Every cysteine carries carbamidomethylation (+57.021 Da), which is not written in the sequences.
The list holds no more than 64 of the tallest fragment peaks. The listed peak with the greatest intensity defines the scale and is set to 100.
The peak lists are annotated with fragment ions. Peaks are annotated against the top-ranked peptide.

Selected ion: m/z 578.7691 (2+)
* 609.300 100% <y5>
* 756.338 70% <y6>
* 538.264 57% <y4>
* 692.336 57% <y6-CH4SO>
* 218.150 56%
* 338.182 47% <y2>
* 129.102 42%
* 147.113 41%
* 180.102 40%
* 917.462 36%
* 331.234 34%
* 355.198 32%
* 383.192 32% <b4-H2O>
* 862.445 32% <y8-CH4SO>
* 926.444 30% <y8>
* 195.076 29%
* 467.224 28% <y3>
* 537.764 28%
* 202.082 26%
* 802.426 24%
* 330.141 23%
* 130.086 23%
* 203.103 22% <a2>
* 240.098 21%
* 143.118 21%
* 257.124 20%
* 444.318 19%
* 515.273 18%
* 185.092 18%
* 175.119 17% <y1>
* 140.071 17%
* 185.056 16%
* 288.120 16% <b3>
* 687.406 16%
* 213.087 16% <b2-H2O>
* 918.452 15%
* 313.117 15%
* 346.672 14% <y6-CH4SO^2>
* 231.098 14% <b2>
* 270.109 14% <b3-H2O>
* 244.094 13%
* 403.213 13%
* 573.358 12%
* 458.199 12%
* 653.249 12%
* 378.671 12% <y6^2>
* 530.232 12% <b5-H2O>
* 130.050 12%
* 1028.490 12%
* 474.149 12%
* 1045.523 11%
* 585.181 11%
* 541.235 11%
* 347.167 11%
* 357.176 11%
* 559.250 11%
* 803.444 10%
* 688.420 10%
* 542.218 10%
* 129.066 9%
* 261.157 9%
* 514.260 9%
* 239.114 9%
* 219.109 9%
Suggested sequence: ETGLM(ox)AAEYR, high, 99%
Modified residues: oxidation on M5; Precursor mass error: +0.5 ppm; Intensity explained: 40%; Cleavages seen: 8 of 9; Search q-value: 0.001; Organism: Ramazzottius varieornatus

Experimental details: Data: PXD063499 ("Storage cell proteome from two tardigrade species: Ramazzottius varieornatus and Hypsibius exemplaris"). Organisms in this study: Ramazzottius varieornatus and Hypsibius exemplaris. Digest: trypsin. Acquired on Orbitrap Exploris 480 with HCD.